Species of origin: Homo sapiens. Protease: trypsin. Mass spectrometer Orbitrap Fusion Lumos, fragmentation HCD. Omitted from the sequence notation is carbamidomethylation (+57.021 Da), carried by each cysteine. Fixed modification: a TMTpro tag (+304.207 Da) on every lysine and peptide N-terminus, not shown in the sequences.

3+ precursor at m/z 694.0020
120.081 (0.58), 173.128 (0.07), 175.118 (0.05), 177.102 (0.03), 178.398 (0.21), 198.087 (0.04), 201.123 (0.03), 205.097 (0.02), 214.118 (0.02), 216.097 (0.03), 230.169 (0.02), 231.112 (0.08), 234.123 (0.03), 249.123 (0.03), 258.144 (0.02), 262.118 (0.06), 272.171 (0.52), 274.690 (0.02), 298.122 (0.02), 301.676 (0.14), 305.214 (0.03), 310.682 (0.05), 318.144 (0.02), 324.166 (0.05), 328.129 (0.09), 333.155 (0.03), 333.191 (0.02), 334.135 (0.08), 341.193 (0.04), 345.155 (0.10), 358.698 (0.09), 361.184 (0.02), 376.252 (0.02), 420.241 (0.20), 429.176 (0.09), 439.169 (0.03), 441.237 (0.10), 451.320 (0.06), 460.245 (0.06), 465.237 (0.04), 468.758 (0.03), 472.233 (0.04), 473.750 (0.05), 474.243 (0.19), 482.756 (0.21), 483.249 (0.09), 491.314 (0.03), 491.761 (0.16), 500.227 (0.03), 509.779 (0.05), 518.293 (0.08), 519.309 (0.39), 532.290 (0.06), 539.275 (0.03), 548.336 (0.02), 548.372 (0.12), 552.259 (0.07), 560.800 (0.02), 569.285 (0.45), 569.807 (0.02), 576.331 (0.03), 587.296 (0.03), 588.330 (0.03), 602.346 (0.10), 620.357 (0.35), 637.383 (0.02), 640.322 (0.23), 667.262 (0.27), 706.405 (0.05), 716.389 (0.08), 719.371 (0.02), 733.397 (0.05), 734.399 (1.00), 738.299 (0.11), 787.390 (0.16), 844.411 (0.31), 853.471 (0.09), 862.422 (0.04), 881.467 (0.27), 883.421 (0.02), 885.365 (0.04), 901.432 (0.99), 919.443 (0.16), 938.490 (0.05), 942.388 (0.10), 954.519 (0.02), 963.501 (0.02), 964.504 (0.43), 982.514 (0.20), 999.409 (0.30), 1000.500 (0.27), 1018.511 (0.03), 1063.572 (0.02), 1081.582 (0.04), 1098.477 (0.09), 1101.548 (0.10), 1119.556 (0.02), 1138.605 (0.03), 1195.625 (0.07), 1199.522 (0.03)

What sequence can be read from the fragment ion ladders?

At charge 3+, a precursor m/z of 694.0020 gives a neutral mass of 2078.984 Da.

y series, C-terminal residue first, counted from water plus a proton (19.018):
y1 175.118: +156.100 = R
y2 272.171: +97.053 = P
y3 439.169: +166.998 = S(+79.97)
y5 667.262: +228.093 = a gap that fits D + L/I, or E + V, or M + P, or N + N (order open)
y6 738.299: +71.037 = A
y7 885.365: +147.066 = F
y8 942.388: +57.023 = G
y9 999.409: +57.021 = G
y10 1098.477: +99.068 = V
y11 1199.522: +101.045 = T
Difference between MH+ and the last y ion: 880.47 = a stretch of undetermined residues

b ions: N-terminus first, starting mass one proton (1.007):
b1 420.241: +419.234 = D with the terminal +304.21
b2 519.309: +99.068 = V
b3 620.357: +101.048 = T
b4 734.399: +114.042 = N
b5 881.467: +147.068 = F
b6 982.514: +101.047 = T
b7 1081.582: +99.068 = V
b8 1138.605: +57.023 = G
b9 1195.625: +57.020 = G

Result: DVTNFTVGGFA[228.093]S[Phospho]PR, incomplete where a mass is shown.

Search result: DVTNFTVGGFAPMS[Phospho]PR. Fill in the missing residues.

PM accounts for the 228.093 gap (calc. 228.093).
Calculated mass 2078.982 Da; observed 2078.984 Da.

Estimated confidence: confident, 99%
Labelled peaks:
  120.081 F immonium
  173.128 VT-CO internal
  175.118 y(1)
  177.102 GF-CO internal
  198.087 TN-H2O internal
  201.123 VT internal
  205.097 GF internal
  214.118 VGG internal
  216.097 TN internal
  231.112 FT-H2O internal
  234.123 NF-CO internal
  249.123 FT internal
  258.144 TVG internal
  262.118 NF internal
  272.171 y(2)
  305.214 tag ion
  333.155 GGFA internal
  334.135 y(5)(2+)
  341.193 y(3)-H3PO4
  361.184 VGGF internal
  420.241 b(1)
  439.169 y(3)
  472.233 y(4)-H3PO4
  491.314 a(2)
  519.309 b(2)
  569.285 y(5)-H3PO4
  602.346 b(3)-H2O
  620.357 b(3)
  640.322 y(6)-H3PO4
  667.262 y(5)
  706.405 a(4)
  716.389 b(4)-H2O
  734.399 b(4)
  738.299 y(6)
  787.390 y(7)-H3PO4
  844.411 y(8)-H3PO4
  853.471 a(5)
  881.467 b(5)
  885.365 y(7)
  901.432 y(9)-H3PO4
  942.388 y(8)
  954.519 a(6)
  964.504 b(6)-H2O
  982.514 b(6)
  999.409 y(9)
  1000.500 y(10)-H3PO4
  1063.572 b(7)-H2O
  1081.582 b(7)
  1098.477 y(10)
  1101.548 y(11)-H3PO4
  1138.605 b(8)
  1195.625 b(9)
  1199.522 y(11)